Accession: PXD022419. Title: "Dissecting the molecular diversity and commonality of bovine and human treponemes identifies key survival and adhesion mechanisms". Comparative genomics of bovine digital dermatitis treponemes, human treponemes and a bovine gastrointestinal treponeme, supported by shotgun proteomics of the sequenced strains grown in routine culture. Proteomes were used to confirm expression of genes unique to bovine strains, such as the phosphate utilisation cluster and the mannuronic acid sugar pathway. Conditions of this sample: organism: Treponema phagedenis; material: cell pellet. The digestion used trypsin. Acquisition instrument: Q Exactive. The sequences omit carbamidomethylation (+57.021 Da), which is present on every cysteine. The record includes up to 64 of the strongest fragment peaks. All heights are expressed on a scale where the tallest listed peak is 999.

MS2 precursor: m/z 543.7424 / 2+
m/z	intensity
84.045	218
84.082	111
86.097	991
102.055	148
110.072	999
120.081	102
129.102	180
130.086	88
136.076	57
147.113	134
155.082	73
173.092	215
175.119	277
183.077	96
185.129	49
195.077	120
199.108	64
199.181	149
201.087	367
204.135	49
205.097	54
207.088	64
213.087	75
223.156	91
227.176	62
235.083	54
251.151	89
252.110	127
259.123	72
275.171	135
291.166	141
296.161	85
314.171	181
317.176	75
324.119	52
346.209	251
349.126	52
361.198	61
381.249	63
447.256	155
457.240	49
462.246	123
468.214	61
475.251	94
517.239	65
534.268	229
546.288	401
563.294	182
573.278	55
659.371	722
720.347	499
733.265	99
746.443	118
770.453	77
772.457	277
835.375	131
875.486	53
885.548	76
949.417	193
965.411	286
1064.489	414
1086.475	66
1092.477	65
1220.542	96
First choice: HNDWPFDR (prob. 99%)
Mods: none; Calculated monoisotopic mass: 1085.4679 Da; Precursor mass error: +2.2 ppm; Matched intensity: 26%; From protein: Arginine--tRNA ligase (argS, A0AAE6IVN8); Location: 335-342; Observed mass: 1085.470 Da
Interpreted peaks: 110.072 imm(H), 120.081 imm(F), 175.119 y1, 235.083 b2-NH3, 252.110 b2, 259.123 y4-NH3++, 349.126 b3-H2O, 517.239 y4-NH3, 534.268 y4, 720.347 y5, 835.375 y6, 949.417 y7, 1086.475 precursor
Likely interfering peptide: EALIIAEAGAK (2+), giving 147.113 y1, 201.087 b2, 275.171 y3, 314.171 b3, 346.209 y4, 475.251 y5, 546.288 y6, 659.371 y7, 772.457 y8, 885.548 y9